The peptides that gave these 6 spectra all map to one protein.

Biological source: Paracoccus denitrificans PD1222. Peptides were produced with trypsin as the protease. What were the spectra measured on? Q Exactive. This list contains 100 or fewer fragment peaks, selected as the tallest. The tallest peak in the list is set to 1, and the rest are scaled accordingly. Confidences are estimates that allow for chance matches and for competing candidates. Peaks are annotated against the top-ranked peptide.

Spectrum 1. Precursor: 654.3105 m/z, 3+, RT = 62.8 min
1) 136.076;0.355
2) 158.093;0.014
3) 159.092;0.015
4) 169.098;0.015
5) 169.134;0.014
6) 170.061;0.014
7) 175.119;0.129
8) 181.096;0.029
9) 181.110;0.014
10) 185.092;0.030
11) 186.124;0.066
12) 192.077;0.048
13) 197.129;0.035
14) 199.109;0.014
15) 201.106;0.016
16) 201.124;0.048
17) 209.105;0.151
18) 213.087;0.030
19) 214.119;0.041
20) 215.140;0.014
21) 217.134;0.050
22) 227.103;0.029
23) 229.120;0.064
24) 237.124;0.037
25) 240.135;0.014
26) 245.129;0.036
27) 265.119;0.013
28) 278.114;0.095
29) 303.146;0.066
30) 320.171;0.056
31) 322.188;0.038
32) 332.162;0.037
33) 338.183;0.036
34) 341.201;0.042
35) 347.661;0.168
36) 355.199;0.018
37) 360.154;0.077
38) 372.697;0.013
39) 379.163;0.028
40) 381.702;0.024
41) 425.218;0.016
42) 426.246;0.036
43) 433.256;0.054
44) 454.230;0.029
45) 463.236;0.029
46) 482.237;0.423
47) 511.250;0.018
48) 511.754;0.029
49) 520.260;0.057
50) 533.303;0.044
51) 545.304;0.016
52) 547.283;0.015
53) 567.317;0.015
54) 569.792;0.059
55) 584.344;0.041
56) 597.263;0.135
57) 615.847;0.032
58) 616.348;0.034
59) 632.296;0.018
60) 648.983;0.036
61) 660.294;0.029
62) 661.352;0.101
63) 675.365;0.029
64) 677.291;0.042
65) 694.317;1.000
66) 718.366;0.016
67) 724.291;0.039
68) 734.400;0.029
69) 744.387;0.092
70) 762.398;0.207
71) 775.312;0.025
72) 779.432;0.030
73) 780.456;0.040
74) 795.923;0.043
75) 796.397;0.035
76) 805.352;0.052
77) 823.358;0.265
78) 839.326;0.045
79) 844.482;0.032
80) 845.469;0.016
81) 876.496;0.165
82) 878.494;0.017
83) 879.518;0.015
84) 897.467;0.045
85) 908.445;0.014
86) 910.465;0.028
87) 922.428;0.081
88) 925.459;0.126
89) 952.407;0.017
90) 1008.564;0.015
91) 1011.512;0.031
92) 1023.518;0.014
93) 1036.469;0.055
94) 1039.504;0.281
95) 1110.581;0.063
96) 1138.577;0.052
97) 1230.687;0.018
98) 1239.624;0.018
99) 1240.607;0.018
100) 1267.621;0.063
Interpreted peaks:
136.08	Y immonium
158.09	y1-NH3
175.12	y1
185.09	int(PD-CO)
186.12	int(NV-CO)
199.11	int(EP-CO)
201.12	int(VE-CO)
213.09	int(PD)
214.12	int(NV)
217.13	b3++
227.10	int(EP)
229.12	int(VE)
237.12	int(TY-CO)
265.12	int(TY)
278.11	int(YN)
303.15	b2-NH3
320.17	b2
338.18	y2
347.66	y6++
372.70	b6-H2O++
379.16	int(TYN)
381.70	b6++
425.22	y3
433.26	b3
454.23	b7-H2O++
463.24	b7++
482.24	y4
511.25	b8-H2O++
520.26	b8++
569.79	b9++
597.26	y5
661.35	b5
677.29	y6-NH3
694.32	y6
734.40	a6
744.39	b6-H2O
762.40	b6
805.35	y7-H2O
823.36	y7
897.47	a7
908.45	b7-NH3
922.43	y8
925.46	b7
1011.51	a8
1036.47	y9
1039.50	b8
1110.58	a9
1138.58	b9
1239.62	a10
1267.62	b10
Peptide: YRLPMTYNVEPDGSYR
Probability: 0.99
Alternative assignments: none close

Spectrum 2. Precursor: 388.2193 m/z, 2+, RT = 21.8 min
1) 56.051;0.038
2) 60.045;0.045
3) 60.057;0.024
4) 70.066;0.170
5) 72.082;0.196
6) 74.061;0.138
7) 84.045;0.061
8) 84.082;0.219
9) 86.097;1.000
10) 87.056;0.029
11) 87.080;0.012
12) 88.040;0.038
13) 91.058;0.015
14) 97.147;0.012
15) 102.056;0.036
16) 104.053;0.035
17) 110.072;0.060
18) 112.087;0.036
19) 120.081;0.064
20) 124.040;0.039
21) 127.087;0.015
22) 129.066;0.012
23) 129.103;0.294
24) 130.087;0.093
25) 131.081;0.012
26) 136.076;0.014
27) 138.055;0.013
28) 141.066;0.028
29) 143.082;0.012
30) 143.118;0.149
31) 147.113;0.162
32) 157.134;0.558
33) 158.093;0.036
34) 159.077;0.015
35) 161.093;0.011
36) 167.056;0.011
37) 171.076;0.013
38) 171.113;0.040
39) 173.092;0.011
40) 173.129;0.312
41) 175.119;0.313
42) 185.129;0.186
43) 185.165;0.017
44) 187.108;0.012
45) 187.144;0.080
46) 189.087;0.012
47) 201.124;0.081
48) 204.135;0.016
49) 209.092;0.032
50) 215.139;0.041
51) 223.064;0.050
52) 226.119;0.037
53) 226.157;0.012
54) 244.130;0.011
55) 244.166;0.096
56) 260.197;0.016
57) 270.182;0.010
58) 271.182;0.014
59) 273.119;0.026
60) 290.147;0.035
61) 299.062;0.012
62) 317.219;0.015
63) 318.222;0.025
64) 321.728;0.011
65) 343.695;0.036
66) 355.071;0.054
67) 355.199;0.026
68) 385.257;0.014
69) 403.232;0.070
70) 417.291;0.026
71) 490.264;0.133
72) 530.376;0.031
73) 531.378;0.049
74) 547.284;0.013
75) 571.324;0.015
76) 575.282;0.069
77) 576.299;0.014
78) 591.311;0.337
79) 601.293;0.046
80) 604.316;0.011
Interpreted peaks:
60.05	S immonium
74.06	T immonium
86.10	L/I immonium
88.04	D immonium
112.09	R-NH3 immonium
157.13	a2
158.09	y1-NH3
161.09	int(TS-CO)
171.08	int(TS-H2O)
173.13	int(SI-CO)
175.12	y1
185.13	b2
187.14	int(LT-CO)
189.09	int(TS)
201.12	int(SI)
215.14	int(LT)
273.12	y2-NH3
290.15	y2
343.70	y6-H2O++
355.20	b4-H2O
403.23	y3
490.26	y4
591.31	y5
Peptide: ALTSIDR
Probability: 0.98
Alternative assignments: none close

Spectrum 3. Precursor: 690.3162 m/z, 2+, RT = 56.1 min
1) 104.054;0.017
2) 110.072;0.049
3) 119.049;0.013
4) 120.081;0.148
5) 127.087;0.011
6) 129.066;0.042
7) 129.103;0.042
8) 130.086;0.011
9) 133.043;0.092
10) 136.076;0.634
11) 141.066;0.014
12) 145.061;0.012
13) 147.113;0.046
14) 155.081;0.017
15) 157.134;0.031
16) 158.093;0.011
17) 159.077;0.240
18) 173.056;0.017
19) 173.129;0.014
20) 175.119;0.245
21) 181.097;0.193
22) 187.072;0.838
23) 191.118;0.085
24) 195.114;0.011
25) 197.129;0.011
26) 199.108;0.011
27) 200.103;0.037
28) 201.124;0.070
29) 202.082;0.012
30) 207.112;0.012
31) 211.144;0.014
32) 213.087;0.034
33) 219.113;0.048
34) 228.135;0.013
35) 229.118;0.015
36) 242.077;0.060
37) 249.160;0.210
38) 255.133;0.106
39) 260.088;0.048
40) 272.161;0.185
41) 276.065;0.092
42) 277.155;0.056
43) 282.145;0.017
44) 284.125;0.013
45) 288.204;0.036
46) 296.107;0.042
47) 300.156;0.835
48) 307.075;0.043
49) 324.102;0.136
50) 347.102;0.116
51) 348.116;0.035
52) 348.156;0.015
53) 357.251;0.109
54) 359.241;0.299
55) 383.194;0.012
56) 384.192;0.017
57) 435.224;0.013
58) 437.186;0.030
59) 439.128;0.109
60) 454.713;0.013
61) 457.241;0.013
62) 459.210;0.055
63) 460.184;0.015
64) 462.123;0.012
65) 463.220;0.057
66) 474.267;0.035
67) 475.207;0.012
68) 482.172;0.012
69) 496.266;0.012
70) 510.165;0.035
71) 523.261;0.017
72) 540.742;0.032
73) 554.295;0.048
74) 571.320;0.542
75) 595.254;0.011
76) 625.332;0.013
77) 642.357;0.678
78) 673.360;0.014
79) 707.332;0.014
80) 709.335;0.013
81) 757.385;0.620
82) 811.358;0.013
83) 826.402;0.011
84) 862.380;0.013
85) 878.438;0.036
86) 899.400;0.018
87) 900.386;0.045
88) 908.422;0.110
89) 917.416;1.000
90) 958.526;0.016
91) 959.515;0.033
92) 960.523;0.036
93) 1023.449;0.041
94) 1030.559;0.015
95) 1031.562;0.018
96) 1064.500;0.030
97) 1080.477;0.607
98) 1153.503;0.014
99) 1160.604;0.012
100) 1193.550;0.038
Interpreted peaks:
133.04	C(cam) immonium
136.08	Y immonium
158.09	y1-NH3
159.08	a2
175.12	y1
187.07	b2
213.09	int(PD)
249.16	int(LY-CO)
272.16	a3
276.07	int(C(+57.02)D)
277.16	int(LY)
282.15	b3-H2O
284.13	int(DAP)
288.20	y2
296.11	int(YC(+57.02)-CO)
300.16	b3
324.10	int(YC(+57.02))
347.10	int(C(+57.02)DA)
359.24	y3
435.22	a4
437.19	int(LYC(+57.02))
439.13	int(YC(+57.02)D)
457.24	y4-NH3
459.21	y8++
463.22	b4
474.27	y4
510.17	int(YC(+57.02)DA)
540.74	y9++
554.30	y5-NH3
571.32	y5
625.33	y6-NH3
642.36	y6
757.39	y7
899.40	y8-H2O
900.39	y8-NH3
917.42	y8
1080.48	y9
Peptide: DALYC(+57.02)DAPDALR
Probability: 0.99
Alternative assignments: none close

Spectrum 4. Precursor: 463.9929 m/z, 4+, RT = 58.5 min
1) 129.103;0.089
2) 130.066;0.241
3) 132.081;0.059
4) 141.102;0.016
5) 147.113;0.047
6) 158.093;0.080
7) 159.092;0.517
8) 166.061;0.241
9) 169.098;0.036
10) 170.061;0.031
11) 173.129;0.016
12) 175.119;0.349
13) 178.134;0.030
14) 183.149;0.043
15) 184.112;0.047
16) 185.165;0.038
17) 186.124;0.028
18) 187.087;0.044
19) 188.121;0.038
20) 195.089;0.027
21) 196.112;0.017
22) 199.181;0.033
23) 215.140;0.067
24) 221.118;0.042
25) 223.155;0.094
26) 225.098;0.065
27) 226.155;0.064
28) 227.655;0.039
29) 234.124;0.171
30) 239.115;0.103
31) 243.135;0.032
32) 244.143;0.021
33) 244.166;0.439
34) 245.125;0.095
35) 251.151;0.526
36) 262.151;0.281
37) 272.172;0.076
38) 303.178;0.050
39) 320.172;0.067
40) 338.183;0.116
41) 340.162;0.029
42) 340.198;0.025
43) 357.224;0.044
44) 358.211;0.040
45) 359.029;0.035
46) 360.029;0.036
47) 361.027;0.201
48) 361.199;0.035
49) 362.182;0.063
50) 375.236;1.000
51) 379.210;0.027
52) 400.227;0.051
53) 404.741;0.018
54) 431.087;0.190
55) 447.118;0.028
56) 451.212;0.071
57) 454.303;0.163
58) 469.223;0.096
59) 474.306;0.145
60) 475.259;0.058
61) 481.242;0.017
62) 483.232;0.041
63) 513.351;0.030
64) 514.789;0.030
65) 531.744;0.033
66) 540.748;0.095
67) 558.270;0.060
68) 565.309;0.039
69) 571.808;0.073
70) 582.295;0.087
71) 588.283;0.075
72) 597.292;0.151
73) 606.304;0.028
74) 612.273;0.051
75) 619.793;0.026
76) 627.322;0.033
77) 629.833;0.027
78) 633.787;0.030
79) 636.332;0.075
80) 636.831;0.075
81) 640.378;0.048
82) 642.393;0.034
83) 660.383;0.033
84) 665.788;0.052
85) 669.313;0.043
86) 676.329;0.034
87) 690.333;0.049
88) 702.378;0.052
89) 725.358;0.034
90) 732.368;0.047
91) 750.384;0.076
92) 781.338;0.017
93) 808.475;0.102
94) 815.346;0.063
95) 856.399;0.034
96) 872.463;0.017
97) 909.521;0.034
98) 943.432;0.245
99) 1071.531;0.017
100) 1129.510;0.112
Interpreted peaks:
158.09	y1-NH3
159.09	W immonium
175.12	y1
188.12	y3++
223.16	a2
225.10	int(HS)
244.14	y2-H2O
245.13	y2-NH3
251.15	b2
262.15	y2
320.17	b3-H2O
338.18	b3
357.22	y3-H2O
358.21	y3-NH3
375.24	y3
451.21	b4-H2O
469.22	b4
474.31	y4
483.23	int(NRPD)
514.79	y8++
571.81	y9++
588.28	b10-H2O++
597.29	b10++
627.32	y10-H2O++
636.33	y10++
636.83	y10++ M+1
660.38	y5
690.33	b11++
872.46	y7
Peptide: IHSMIENRPDWVLSR
Probability: 0.99
Alternative assignments: none close
Apparently also in the isolation window: LETHTPAWPLPK, charge 3, m/z 463.92; its peaks: y1 147.11, b2 243.14, y2 244.17, y4 454.30, b4 481.24, y5 640.38, b7 750.38, y7 808.48, y8 909.52

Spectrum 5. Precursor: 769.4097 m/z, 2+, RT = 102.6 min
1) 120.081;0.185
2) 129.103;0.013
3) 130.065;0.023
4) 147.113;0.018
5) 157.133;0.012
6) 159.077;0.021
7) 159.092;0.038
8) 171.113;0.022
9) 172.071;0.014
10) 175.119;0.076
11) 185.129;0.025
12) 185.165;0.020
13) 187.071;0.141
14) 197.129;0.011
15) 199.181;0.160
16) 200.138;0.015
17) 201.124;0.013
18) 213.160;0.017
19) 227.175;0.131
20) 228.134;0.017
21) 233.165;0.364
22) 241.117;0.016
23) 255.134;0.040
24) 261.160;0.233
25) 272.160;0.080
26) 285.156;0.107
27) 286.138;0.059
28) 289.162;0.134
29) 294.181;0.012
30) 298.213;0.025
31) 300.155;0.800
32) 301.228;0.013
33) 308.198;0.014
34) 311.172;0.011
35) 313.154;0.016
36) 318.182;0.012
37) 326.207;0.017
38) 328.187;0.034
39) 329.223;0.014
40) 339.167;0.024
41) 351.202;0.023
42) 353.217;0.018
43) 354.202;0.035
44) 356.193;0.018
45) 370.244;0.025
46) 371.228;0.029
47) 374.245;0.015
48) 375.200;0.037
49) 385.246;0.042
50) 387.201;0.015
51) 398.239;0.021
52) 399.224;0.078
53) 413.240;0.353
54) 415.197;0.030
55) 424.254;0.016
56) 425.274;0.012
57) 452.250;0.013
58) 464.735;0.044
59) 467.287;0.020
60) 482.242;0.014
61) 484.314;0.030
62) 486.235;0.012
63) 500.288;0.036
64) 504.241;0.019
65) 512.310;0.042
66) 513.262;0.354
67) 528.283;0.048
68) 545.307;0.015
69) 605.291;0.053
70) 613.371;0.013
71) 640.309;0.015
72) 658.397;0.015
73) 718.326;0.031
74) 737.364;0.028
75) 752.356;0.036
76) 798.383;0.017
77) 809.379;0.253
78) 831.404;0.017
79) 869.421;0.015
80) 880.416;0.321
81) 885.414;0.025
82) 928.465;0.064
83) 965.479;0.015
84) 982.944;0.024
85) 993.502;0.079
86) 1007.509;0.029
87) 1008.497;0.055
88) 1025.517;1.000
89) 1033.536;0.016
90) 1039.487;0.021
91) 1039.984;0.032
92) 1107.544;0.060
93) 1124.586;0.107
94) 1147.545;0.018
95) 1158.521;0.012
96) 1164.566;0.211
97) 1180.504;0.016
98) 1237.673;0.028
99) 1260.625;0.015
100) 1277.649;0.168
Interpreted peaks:
120.08	F immonium
175.12	y1
233.17	a2
261.16	b2
285.16	int(LGN)
356.19	int(GNLA)
374.25	b3
375.20	y3
398.24	int(ILGN)
486.24	y4-H2O
504.24	y4
528.28	b5-NH3
545.31	b5
605.29	y5
658.40	b6
752.36	y6
809.38	y7
880.42	y8
993.50	y9
1107.54	y10
1147.55	y11-NH3
1164.57	y11
1260.63	y12-NH3
1277.65	y12
Peptide: FILGNLAGFTEAER
Probability: 0.90
Alternative assignments: none close

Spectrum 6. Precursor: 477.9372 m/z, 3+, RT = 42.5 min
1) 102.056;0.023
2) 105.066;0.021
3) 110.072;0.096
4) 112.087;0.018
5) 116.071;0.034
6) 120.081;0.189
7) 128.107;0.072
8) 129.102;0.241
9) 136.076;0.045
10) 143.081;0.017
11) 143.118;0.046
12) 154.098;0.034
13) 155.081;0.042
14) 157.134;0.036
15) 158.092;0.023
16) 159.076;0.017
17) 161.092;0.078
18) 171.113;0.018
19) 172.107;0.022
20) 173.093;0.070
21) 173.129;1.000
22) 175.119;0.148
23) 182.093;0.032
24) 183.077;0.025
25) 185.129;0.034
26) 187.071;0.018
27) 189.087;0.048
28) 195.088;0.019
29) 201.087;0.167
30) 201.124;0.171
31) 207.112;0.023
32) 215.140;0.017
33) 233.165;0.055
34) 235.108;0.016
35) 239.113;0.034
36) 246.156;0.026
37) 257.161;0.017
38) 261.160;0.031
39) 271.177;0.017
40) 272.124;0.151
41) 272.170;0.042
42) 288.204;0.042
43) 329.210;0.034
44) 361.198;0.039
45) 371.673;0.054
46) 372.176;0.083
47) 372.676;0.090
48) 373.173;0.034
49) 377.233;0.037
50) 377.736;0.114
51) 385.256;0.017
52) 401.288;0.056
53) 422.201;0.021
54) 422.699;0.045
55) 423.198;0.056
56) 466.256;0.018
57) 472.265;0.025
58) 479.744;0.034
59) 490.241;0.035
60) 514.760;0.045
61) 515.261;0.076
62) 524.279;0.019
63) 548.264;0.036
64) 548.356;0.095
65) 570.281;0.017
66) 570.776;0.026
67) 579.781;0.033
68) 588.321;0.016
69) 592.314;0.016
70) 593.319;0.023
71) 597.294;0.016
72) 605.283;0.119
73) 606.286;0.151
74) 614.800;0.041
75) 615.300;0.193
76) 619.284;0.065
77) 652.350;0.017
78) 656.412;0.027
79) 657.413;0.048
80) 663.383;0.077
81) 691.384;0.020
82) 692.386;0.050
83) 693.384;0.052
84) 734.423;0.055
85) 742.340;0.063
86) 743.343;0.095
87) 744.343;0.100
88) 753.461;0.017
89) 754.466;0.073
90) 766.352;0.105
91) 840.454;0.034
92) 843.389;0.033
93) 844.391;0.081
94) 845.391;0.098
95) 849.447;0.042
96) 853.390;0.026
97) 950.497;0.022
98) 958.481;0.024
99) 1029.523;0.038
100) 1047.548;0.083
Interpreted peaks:
112.09	R-NH3 immonium
120.08	b3-H2O++
158.09	y1-NH3
175.12	y1
257.16	b3
271.18	y2-NH3
288.20	y2
385.26	b4
401.29	y3
472.27	p-NH3+++
524.28	y9++
548.36	y4
588.32	y10++
652.35	y12++
663.38	y5
734.42	y6
849.45	y7
950.50	y8
1047.55	y9
Peptide: KGAKPTDADFLLR
Probability: 0.99
Alternative assignments: none close
Apparently also in the isolation window: SIAEALTHGGMANR, charge 3, m/z 476.57; its peaks: b2 201.12, y5 548.26, y6 605.28, y7 742.34, y8 843.39

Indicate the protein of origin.
Isoleucine--tRNA ligase (ileS, A1B835).

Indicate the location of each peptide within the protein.
YRLPMTYNVEPDGSYR (386-401), ALTSIDR (487-493), IHSMIENRPDWVLSR (506-520), KGAKPTDADFLLR (534-546), FILGNLAGFTEAER (723-736), DALYCDAPDALR (794-805).

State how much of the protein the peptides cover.
8% (77 of 987 residues).